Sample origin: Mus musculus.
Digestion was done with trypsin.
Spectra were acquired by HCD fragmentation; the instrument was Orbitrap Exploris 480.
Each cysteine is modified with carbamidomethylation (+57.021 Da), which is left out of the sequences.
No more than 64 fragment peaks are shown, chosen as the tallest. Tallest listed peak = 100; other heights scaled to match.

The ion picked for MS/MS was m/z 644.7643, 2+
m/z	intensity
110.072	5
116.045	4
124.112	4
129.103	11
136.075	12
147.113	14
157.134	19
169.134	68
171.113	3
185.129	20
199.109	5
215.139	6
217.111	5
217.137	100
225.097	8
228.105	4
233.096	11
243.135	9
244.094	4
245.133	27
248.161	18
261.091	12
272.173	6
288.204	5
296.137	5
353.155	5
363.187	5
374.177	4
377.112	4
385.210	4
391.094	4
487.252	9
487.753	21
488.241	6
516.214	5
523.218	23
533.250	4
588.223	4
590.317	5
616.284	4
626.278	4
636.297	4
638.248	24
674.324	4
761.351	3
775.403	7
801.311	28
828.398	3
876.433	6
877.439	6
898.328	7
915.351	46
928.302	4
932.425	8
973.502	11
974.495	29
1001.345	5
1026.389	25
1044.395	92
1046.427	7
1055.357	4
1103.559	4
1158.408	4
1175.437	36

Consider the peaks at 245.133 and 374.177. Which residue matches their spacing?
Taking the difference yields 129.044, in agreement with glutamate (E), residue mass 129.043.

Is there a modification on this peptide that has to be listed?
None.

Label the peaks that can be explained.
y1-H2O: 129.103
imm. Y: 136.075
y1: 147.113
a2: 217.137
int ME-CO: 233.096
int EN: 244.094
b2: 245.133
y2: 248.161
int ME: 261.091
y3: 363.187
b3: 374.177
int CDT: 377.112
int DCD: 391.094
y4: 523.218
y9^2: 588.223
y5: 638.248
y6: 801.311
y7-NH3: 898.328
y7: 915.351
y8-H2O: 1026.389
y8: 1044.395
y9-NH3: 1158.408
y9: 1175.437

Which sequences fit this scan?
IMENYDCDTK 99%

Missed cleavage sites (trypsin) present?
It has none.

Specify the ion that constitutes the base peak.
Peak m/z 217.137 -> a2: the first 2 residues (IM), charge 1+, minus CO.

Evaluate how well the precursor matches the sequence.
The deviation from the calculated m/z of 644.7628 is +2.3 ppm.